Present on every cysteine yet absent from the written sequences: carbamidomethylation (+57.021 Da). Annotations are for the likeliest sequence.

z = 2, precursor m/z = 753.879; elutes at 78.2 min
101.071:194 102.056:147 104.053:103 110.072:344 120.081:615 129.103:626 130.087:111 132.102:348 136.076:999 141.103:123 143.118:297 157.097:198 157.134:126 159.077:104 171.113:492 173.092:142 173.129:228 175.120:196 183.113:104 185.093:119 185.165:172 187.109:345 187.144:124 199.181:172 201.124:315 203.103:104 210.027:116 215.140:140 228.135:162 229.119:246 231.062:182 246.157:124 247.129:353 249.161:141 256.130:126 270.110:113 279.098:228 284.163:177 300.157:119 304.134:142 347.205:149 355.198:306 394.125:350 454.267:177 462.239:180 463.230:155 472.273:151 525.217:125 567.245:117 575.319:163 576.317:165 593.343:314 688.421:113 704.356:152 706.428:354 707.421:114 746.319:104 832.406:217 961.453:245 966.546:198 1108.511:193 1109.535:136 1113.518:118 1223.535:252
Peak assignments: 175.120 [y1] | 246.157 [y2] | 347.205 [y3] | 462.239 [y4] | 575.319 [y5] | 704.356 [y6] | 832.406 [y7] | 961.453 [y8] | 1108.511 [y9] | 1223.535 [y10] | 171.113 [b2] | 143.118 [a2] | 300.157 [internal AID] | 101.071 [immonium Q] | 102.056 [immonium E] | 120.081 [immonium F]
Candidates, best first:
1) VAIDFEQELDTAR, probability 99%
Calculated mass: 1505.7362 Da
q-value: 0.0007
Source protein: Actin (AXG93_763s1210, A0A176WPQ5)
Location: 221-233
Taxon: Marchantia polymorpha
Cleavage: one end was not made by the enzyme
Order not fixed by the main ion series: V1-A2

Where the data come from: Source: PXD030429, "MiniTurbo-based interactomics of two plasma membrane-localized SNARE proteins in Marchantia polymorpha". The specimen is from Marchantia polymorpha. Cleavage enzyme: trypsin. Precursors were fragmented using HCD; instrument: Q Exactive.